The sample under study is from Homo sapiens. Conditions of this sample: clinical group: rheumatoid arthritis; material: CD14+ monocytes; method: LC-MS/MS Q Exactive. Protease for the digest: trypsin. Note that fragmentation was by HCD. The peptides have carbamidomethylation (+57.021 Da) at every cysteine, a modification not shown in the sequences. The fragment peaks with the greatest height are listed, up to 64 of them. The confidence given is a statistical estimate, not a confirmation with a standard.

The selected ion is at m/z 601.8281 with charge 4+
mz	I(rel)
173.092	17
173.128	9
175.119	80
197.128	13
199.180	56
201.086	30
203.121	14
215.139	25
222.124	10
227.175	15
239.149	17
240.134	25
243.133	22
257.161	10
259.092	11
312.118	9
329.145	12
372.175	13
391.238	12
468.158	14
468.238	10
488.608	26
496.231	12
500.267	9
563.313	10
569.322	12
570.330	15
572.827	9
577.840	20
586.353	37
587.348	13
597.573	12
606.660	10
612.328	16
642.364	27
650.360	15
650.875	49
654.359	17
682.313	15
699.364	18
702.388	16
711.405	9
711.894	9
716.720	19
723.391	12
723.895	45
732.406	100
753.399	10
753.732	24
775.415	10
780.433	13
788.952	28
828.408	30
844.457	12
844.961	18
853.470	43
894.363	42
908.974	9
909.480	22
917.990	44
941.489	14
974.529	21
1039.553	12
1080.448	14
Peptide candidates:
#1 KQAELEEIYESSIRGVQLRR (confidence 90%)
PTMs: none; Intensity explained: 68%; Protein: Adhesion G protein-coupled receptor E5 (ADGRE5, P48960); Taxon: Homo sapiens; Observed mass: 2403.283 Da
What each peak is: y1 = 175.119, y10²⁺ = 586.353, y10³⁺ = 391.238, y11²⁺ = 650.875, y12²⁺ = 732.406, y12³⁺ = 488.608, y13²⁺ = 788.952, y14²⁺ = 853.470, y14³⁺ = 569.322, y15²⁺ = 917.990, y15³⁺ = 612.328, y16²⁺ = 974.529, y18³⁺ = 716.720, b2 = 257.161, b5 = 570.330, b6 = 699.364, b7 = 828.408, b8 = 941.489, y10-NH3²⁺ = 577.840, y11-NH3²⁺ = 642.364, y12-NH3²⁺ = 723.895, y13-NH3²⁺ = 780.433, y14-H2O²⁺ = 844.457, y14-NH3²⁺ = 844.961, y15-NH3²⁺ = 909.480, b2-H2O = 239.149, b2-NH3 = 240.134, prec-NH3⁴⁺ = 597.573, internal-AE-CO = 173.092, internal-AE = 201.086, internal-EL-CO = 215.139, internal-EL = 243.133, internal-EE = 259.092, internal-QAE = 329.145, internal-ELE = 372.175